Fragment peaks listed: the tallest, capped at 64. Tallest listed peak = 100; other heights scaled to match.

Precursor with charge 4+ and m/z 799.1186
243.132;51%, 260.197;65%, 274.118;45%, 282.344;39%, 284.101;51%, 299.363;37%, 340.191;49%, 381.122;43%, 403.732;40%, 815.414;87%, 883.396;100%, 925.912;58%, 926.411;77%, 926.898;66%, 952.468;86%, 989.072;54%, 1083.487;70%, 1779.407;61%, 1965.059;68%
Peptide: DWNPKPVDMFLEELAEHC(+57.02)VGYC(+57.02)GADIK (confidence 60%)
Ions assigned:
243.132;51% [internal LE], 260.197;65% [y2], 274.118;45% [a2], 282.344;39% [?], 284.101;51% [b2-H2O], 299.363;37% [?], 340.191;49% [?], 381.122;43% [internal GYC(+57.02)], 403.732;40% [?], 815.414;87% [?], 883.396;100% [y8], 925.912;58% [y16(2+)], 926.411;77% [y16(2+) iso1], 926.898;66% [?], 952.468;86% [b8], 989.072;54% [?], 1083.487;70% [b9], 1779.407;61% [?], 1965.059;68% [?]

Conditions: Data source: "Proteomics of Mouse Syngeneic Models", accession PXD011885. Sampled organism(s): Mus musculus. Lysis in 100 mM sodium carbonate; 20,000 g pellet as membrane fraction solubilised in RIPA; FASP digestion with trypsin/LysC; nano-LC C18 EASY-Spray column on Q Exactive, label-free (LFQ). Experimental condition: strain: LLCsr; tumor type: lung cancer; extract: membrane-enriched fraction. The protein sample was treated with trypsin for digestion. Peptides were fragmented with HCD and the spectra were recorded on Q Exactive.